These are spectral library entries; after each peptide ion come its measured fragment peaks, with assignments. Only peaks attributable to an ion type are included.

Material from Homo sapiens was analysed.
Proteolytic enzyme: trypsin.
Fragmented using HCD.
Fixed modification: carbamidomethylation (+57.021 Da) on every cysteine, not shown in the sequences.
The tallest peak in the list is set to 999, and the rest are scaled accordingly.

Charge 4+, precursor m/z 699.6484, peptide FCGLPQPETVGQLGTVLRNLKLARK
198.123 / 76 (int(PQ-CO))
199.107 / 56 (int(PE-CO))
218.058 / 21 (int(CG))
226.117 / 336 (int(PQ))
227.101 / 86 (int(PE))
231.096 / 14 (int(ET))
280.111 / 26 (a2)
308.105 / 166 (b2)
310.139 / 25 (int(PET-H2O))
328.149 / 71 (int(PET))
331.142 / 68 (int(CGL))
365.126 / 368 (b3)
450.213 / 123 (a4)
478.212 / 167 (b4)
556.347 / 16 (y15+++)
575.260 / 20 (b5)
615.420 / 20 (y5)
675.327 / 27 (a6)
684.939 / 218 (y12++)
703.319 / 123 (b6)
741.481 / 152 (y13++)
773.455 / 46 (y21+++)
773.794 / 76 (y21+++ M+1)
797.006 / 27 (y14-NH3++)
805.516 / 68 (y14++)
825.512 / 71 (y15-NH3++)
834.023 / 414 (y15++)
883.557 / 152 (y16++)
925.565 / 62 (y17-NH3++)
934.080 / 304 (y17++)
998.606 / 118 (y18++)
1038.621 / 188 (y19-NH3++)
1047.128 / 999 (y19++)
1102.644 / 55 (y20-NH3++)
1111.158 / 23 (y20++)
1159.678 / 24 (y21++)
Est. probability: 99%

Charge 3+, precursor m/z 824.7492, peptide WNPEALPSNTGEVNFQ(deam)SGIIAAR
102.056 / 126 (imm E)
120.082 / 801 (imm F)
159.093 / 359 (imm W)
175.120 / 497 (y1)
246.159 / 162 (y2)
284.105 / 373 (b2-NH3)
288.122 / 83 (int(TGE))
298.141 / 943 (int(PEA))
301.131 / 325 (b2)
317.194 / 506 (y3)
400.184 / 139 (int(PSNT))
411.228 / 305 (int(PEAL))
430.279 / 513 (y4)
598.256 / 89 (b5)
600.385 / 315 (y6)
683.357 / 99 (a6)
687.420 / 999 (y7)
694.324 / 409 (b6-NH3)
711.357 / 506 (b6)
816.471 / 694 (y8)
872.932 / 167 (y17-NH3++)
873.435 / 288 (y17-NH3++ M+1)
881.434 / 296 (y17++)
938.001 / 98 (y18++)
963.528 / 356 (y9)
1060.545 / 126 (y10-NH3)
1077.582 / 766 (y10)
1176.657 / 117 (y11)
Est. probability: 99%